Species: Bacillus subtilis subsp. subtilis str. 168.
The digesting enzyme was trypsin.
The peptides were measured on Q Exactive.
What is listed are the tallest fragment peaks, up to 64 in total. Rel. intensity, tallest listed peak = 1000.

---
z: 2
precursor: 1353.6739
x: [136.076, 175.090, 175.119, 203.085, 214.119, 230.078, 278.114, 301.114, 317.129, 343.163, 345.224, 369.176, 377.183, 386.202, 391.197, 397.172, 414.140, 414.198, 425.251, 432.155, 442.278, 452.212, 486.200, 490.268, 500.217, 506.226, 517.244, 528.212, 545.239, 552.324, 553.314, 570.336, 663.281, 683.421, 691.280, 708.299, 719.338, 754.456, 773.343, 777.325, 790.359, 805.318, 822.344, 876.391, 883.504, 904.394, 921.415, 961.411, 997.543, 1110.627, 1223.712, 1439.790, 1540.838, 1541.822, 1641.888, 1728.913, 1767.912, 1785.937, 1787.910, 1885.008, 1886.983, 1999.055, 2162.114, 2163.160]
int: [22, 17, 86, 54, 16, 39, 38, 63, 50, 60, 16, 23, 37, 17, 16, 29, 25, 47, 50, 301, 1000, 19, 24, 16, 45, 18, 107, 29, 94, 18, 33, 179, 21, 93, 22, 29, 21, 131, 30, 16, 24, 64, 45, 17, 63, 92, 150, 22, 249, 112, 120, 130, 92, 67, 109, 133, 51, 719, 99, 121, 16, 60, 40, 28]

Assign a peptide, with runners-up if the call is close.
1. MANDIYNVGSTTSELINEALQPGLR, 99%

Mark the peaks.
136.076 is imm. Y, 175.090 is a2+, 175.119 is y1+, 203.085 is b2+, 214.119 is internal NV, 230.078 is internal ND, 278.114 is internal YN, 301.114 is internal AND, 317.129 is b3+, 343.163 is internal NDI, 345.224 is y3+, 377.183 is internal YNV, 391.197 is internal IYN, 414.140 is b4-H2O+, 414.198 is internal ANDI, 425.251 is y4-NH3+, 432.155 is b4+, 442.278 is y4+, 490.268 is internal IYNV, 506.226 is internal NDIY, 517.244 is a5+, 528.212 is b5-NH3+, 545.239 is b5+, 553.314 is y5-NH3+, 570.336 is y5+, 683.421 is y6+, 691.280 is b6-NH3+, 708.299 is b6+, 754.456 is y7+, 805.318 is b7-NH3+, 822.344 is b7+, 883.504 is y8+, 904.394 is b8-NH3+, 921.415 is b8+, 961.411 is b9-NH3+, 997.543 is y9+, 1110.627 is y10+, 1223.712 is y11+, 1439.790 is y13+, 1540.838 is y14+, 1641.888 is y15+, 1728.913 is y16+, 1767.912 is y17-H2O+, 1785.937 is y17+, 1885.008 is y18+, 1999.055 is y19+, 2162.114 is y20+

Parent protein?
SPbeta prophage-derived pesticidal crystal protein-like YokG (yokG, O32000), residues 95 to 119.

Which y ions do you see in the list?
y1, y3, y4, y5, y6, y7, y8, y9, y10, y11, y13, y14, y15, y16, y17, y18, y19 and y20.